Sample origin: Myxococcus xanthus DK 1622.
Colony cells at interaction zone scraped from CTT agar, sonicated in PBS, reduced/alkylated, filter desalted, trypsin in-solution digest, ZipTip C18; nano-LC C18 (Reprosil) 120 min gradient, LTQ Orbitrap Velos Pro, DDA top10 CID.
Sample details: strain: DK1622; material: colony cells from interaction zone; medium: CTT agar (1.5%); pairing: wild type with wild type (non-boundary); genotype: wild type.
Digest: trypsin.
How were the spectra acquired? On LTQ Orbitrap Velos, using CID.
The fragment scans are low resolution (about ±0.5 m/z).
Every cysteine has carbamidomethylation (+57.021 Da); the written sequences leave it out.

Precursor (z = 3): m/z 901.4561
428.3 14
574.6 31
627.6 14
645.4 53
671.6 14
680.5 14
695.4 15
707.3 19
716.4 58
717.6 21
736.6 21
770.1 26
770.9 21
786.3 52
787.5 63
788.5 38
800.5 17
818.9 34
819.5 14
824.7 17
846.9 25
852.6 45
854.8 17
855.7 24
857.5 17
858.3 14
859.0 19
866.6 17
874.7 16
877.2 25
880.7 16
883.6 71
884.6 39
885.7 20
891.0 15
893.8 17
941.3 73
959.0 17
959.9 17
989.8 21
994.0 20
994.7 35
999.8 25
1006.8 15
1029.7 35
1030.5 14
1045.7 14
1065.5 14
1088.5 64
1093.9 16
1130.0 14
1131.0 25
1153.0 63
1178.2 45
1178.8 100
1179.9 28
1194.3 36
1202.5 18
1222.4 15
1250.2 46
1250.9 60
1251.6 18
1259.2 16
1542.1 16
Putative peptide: IAVGTPEGESGDADLQYVLAAAEQIGK
Probability: 0.90
Mods: none
Chemical formula: C117H188N30O43
Monoisotopic mass: 2701.3447 Da
Error: +0.7 ppm
Cleavages seen: 10 of 26
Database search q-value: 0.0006
Organism: Myxococcus xanthus
Neutral mass: 2701.346 Da
Termini: one end was not made by the enzyme
Stretches of unproven order: I1-T5, P6-G8, E9-S10, G11-Y17, V18-L19, Q24-I25, G26-K27
Ions assigned: {"574.6": "y5", "645.4": "y6", "716.4": "y7", "787.5": "y8", "999.8": "y10", "989.8": "y19++", "1131.0": "y22++", "941.3": "b10", "852.6": "b17++", "994.0": "b20++", "1029.7": "b21++", "1065.5": "b22++", "1130.0": "b23++", "1250.2": "b25++", "428.3": "y4-NH3", "707.3": "b15++ or b8-H2O", "717.6": "y7 13C", "788.5": "y8 13C"}